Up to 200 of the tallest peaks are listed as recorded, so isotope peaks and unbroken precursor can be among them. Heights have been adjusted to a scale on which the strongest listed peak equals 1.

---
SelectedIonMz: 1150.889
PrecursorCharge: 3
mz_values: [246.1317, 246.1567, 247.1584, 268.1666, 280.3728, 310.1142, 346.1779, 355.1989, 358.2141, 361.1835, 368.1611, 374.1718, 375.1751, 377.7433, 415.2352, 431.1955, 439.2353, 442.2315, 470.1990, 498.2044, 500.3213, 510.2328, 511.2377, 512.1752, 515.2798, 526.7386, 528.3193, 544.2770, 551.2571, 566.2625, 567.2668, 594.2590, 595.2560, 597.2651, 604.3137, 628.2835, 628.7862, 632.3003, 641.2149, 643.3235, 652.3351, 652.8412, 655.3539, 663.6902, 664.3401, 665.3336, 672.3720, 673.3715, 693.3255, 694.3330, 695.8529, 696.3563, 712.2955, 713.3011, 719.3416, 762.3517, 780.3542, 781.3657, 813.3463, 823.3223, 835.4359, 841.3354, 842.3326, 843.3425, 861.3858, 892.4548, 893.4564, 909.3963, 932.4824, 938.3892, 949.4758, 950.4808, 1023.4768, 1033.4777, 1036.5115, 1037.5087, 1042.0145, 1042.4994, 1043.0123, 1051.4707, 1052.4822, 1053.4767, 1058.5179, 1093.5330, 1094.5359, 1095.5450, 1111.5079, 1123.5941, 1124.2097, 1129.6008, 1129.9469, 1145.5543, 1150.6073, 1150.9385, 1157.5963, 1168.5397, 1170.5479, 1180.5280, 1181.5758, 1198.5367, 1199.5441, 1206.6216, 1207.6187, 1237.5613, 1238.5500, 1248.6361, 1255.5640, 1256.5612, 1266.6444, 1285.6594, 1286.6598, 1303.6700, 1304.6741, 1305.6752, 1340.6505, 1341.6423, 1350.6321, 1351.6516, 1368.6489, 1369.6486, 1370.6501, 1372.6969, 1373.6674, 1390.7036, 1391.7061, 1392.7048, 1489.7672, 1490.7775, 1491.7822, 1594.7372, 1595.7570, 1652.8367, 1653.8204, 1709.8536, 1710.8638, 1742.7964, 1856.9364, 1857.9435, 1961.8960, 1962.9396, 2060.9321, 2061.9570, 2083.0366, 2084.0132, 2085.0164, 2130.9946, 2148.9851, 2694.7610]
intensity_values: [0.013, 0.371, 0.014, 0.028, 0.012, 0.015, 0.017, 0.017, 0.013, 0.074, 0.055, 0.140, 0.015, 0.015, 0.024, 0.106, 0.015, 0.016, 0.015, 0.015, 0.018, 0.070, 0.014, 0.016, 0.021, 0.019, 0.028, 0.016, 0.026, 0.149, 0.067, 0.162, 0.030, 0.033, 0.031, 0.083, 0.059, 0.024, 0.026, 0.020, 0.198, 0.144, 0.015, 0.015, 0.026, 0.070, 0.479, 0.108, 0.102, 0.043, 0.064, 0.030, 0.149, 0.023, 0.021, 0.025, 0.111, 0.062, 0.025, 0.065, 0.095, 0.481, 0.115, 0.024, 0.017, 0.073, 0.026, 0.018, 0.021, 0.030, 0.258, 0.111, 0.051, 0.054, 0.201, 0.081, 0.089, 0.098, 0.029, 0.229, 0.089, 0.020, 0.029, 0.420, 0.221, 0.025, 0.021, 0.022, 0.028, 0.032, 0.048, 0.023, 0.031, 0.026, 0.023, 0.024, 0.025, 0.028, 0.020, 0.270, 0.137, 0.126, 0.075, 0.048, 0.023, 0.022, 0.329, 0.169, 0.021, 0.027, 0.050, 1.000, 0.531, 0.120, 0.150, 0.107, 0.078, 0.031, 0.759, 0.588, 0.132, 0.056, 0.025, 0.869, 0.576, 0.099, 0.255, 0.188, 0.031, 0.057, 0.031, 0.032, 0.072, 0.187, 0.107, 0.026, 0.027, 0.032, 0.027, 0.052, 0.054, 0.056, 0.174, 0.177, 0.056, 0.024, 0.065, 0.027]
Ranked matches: no peptide assigned
Observed mass: 3449.645 Da

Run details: Sample from Homo sapiens. Run on Q Exactive.